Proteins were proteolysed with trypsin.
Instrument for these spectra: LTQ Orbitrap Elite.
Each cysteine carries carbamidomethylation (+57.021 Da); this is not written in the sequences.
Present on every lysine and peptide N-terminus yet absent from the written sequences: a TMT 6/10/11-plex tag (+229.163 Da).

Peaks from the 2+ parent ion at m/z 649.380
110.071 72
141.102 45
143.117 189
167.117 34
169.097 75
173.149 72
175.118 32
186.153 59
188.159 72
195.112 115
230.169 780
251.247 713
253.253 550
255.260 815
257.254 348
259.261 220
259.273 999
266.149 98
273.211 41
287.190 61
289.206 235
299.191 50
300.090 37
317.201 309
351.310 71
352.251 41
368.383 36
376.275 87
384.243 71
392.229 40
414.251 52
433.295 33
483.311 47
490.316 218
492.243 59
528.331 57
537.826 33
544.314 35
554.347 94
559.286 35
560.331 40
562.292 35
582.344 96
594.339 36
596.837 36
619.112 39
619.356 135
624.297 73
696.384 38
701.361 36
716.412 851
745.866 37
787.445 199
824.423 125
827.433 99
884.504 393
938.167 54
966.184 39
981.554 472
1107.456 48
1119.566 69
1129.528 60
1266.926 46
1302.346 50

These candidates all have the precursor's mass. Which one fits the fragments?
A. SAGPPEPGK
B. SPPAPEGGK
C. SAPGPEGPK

SPPAPEGGK, option B.

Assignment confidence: confident
Peak assignments:
* 376.275 = y1+
* 433.295 = y2+
* 490.316 = y3+
* 619.356 = y4+
* 716.412 = y5+
* 787.445 = y6+
* 884.504 = y7+
* 981.554 = y8+
* 317.201 = b1+
* 414.251 = b2+
* 582.344 = b4+
* 289.206 = a1+
* 483.311 = a3+
* 554.347 = a4+
* 266.149 = internal PPA
* 492.243 = internal PPAPE
* 230.169 = tag ion